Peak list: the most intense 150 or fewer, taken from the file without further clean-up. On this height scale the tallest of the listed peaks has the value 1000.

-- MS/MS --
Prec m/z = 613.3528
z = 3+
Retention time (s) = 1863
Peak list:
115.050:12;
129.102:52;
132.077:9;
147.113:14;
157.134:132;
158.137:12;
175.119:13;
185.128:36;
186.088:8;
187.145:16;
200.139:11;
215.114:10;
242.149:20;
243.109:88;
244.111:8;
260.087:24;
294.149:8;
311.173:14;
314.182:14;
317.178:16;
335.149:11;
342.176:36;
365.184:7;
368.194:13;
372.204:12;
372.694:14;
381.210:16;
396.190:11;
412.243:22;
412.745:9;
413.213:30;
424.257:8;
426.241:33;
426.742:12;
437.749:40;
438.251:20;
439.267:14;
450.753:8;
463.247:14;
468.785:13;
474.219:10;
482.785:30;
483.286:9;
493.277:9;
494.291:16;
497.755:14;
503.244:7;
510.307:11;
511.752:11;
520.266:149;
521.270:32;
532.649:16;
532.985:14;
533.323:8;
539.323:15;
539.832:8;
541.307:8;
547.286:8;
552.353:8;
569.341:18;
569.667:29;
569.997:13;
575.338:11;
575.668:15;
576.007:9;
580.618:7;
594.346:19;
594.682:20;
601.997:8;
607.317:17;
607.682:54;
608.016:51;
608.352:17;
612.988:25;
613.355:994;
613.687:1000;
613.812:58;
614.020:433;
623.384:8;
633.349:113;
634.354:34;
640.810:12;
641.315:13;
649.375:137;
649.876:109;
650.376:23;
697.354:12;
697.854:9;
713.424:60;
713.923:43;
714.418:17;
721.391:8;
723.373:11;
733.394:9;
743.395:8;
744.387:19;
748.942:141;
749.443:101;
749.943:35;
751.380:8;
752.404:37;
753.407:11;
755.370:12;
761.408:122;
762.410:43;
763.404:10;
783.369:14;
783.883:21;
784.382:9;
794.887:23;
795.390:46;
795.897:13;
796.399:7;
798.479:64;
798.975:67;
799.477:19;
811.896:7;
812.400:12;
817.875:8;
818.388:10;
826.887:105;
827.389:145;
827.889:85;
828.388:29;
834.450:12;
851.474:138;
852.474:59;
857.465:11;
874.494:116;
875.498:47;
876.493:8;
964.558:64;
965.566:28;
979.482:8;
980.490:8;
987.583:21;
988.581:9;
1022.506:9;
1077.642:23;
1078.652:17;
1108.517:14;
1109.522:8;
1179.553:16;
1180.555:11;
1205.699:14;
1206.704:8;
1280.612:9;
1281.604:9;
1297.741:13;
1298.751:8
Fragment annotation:
b2: 115.050
y1: 175.119
internal-GQ: 186.088
internal-AK: 200.139
a3: 215.114
internal-LQ: 242.149
b3: 243.109
b3 isotope: 244.111
b7-17^2: 311.173
a4: 314.182
y5^2: 317.178
y2: 335.149
b4: 342.176
b8-17^2: 368.194
y6-17^2: 372.694
y6^2: 381.210
b5-17: 396.190
b5: 413.213
internal-PNVI: 424.257
b9^2: 426.241
b9^2 isotope: 426.742
y7^2: 437.749
y7^2 isotope: 438.251
internal-KPNV: 439.267
y3: 463.247
b10^2: 482.785
b10^2 isotope: 483.286
y8^2: 494.291
y4-17: 503.244
y4: 520.266
y4 isotope: 521.270
y14^3: 532.649
y14^3 isotope: 532.985
y14^3 2nd isotope: 533.323
b11^2: 539.323
b6: 541.307
y15^3: 575.338
y15^3 isotope: 575.668
y15^3 2nd isotope: 576.007
b12-18^2: 594.346
precursor-17^3: 607.682
precursor-17^3 isotope: 608.016
precursor-17^3 2nd isotope: 608.352
precursor^3: 613.355
precursor^3 isotope: 613.687
precursor^3 2nd isotope: 614.020
y5: 633.349
y5 isotope: 634.354
y11^2: 649.375
y11^2 isotope: 649.876
y11^2 2nd isotope: 650.376
y12^2: 713.424
y12^2 isotope: 713.923
y12^2 2nd isotope: 714.418
y6-17: 744.387
y13^2: 748.942
y13^2 isotope: 749.443
y13^2 2nd isotope: 749.943
b8: 752.404
b8 isotope: 753.407
y6: 761.408
y6 isotope: 762.410
y14^2: 798.479
y14^2 isotope: 798.975
y14^2 2nd isotope: 799.477
b9-17: 834.450
b9: 851.474
b9 isotope: 852.474
y7-17: 857.465
y7: 874.494
y7 isotope: 875.498
b10: 964.558
b10 isotope: 965.566
y8: 987.583
y8 isotope: 988.581
b11: 1077.642
b11 isotope: 1078.652
b12: 1205.699
b12 isotope: 1206.704
y11: 1297.741
y11 isotope: 1298.751
Leading candidate: GGQVAKPNVILQIGKC[Carbamidomethyl]R
How sure: 0.99
Chemical formula: C79H140N26O22S | Calculated mass: 1837.0356 Da | Share of listed intensity explained: 79% | Backbone bonds with an ion: 14 of 16 | Order not fixed by the main ion series: P7-N8

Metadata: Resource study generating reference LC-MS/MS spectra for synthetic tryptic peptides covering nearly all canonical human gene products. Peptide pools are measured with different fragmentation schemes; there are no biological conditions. For these spectra the fragmentation method was HCD. The sample consists of synthetic peptides.